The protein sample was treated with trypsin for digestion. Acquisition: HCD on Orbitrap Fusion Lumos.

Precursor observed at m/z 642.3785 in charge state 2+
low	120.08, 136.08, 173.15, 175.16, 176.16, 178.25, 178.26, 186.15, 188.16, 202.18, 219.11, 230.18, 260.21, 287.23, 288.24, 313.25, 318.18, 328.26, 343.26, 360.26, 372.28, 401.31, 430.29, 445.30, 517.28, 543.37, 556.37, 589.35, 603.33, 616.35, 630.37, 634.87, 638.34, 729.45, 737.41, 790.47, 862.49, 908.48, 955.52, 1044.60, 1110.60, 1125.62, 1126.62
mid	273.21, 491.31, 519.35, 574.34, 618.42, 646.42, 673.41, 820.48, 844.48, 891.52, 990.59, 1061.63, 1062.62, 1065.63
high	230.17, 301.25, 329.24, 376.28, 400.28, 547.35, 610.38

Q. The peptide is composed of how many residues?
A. Residues: 7.

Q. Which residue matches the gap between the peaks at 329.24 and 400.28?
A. The gap comes to 71.04. The residue that fits is alanine (A), residue mass 71.04.

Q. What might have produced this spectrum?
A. [+229.1629]-VAFVM[+15.9949]DK[+229.1629]
Match probability: 99%
Alternative assignments: -

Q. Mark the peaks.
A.
imm. F	120.08
cleaved tag	230.17
a1+	301.25
int AFV	318.18
b1+	329.24
a2+	372.28
y1+	376.28
b2+	400.28
y2+	491.31
a3+	519.35
b3+	547.35
y3-CH4SO+	574.34
p-CH4SO++	610.38
a4+	618.42
y3+	638.34
b4+	646.42
y4-CH4SO+	673.41
b5-CH4SO+	729.45
y4+	737.41
y5-CH4SO+	820.48
b6-CH4SO+	844.48
y6-CH4SO+	891.52
b6+	908.48
y6+	955.52

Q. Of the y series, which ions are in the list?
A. y1, y2, y3, y4 and y6.